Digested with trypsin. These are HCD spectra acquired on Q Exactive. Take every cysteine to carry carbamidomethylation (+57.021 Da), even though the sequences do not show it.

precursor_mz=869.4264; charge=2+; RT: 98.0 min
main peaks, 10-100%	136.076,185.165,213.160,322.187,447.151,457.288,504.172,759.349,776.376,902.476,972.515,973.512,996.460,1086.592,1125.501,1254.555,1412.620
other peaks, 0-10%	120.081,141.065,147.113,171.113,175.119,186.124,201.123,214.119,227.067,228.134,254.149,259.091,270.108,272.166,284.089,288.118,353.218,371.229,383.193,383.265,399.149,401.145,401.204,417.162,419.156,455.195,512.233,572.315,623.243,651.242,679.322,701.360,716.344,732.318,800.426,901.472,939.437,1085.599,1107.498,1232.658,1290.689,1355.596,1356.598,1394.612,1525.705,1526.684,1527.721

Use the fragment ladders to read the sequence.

Converting the precursor at m/z 869.4264 (2+) to neutral mass gives 1736.838 Da.

The y ladder begins at 19.018 (water plus a proton) and is read from the C-terminus:
y1 175.119: +156.101 = R
y2 322.187: +147.068 = F
y? 679.322: +357.135 = an unassigned stretch
y? 776.376: +97.054 = P
y? 939.437: +163.061 = Y
y? 996.460: +57.023 = G
y? 1125.501: +129.041 = E
y? 1254.555: +129.054 = E
y? 1355.596: +101.041 = T
y? 1412.620: +57.024 = G
y? 1525.705: +113.085 = L/I
What is left from the last y ion to MH+: 212.14 = possibly L/I + V

b series (read from the N-terminus; start 1.007, a proton):
b2 213.160: +212.153 = possibly L/I + V
b4 383.265: +170.105 = possibly A + V, or G + L/I

From these steps alone: <212.153>LGTEEGYP<357.135>FR. Read L as L or I.

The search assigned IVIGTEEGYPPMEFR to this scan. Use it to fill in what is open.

IV accounts for the 212.153 gap (calc. 212.152).
PME accounts for the 357.135 gap (calc. 357.136).
Whole peptide: calculated 1736.844 Da, measured 1736.838.

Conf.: firm, 99%
Annotated peaks: 120.081 [imm(F)]; 136.076 [imm(Y)]; 171.113 [IG internal]; 175.119 [y(1)]; 185.165 [a(2)]; 213.160 [b(2)]; 259.091 [EE internal]; 270.108 [GTE-H2O internal]; 288.118 [GTE internal]; 322.187 [y(2)]; 371.229 [VIGT internal]; 383.265 [b(4)]; 401.204 [IGTE internal]; 417.162 [GTEE internal]; 455.195 [PPME internal]; 679.322 [y(5)]; 759.349 [y(6)-NH3]; 776.376 [y(6)]; 939.437 [y(7)]; 996.460 [y(8)]; 1107.498 [y(9)-H2O]; 1125.501 [y(9)]; 1254.555 [y(10)]; 1355.596 [y(11)]; 1356.598 [y(11) isotope]; 1394.612 [y(12)-H2O]; 1412.620 [y(12)]; 1525.705 [y(13)]